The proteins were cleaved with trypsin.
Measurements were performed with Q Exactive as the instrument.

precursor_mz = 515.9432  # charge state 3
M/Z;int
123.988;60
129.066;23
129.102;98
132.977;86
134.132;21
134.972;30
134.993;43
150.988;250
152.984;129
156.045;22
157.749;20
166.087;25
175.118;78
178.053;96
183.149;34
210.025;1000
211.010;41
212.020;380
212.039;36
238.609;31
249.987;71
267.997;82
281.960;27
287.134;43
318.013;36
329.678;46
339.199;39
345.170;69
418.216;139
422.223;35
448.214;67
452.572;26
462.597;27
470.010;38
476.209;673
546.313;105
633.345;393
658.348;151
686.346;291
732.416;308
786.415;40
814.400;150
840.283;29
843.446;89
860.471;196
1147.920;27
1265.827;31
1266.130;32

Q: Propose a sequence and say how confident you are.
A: {"RMGMPIQVSKGWR": 0.99}

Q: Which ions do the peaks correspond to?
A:
ion	m/z
y1	175.118
b4²⁺	238.609
b5²⁺	287.134
internal PIQ	339.199
b3	345.170
y3	418.216
y7-NH3²⁺	422.223
a4	448.214
b4	476.209
y4	546.313
y5	633.345
a6	658.348
b6	686.346
y6	732.416
b7	814.400
y7-NH3	843.446
y7	860.471

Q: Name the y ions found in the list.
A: y1, y3, y4, y5, y6 and y7.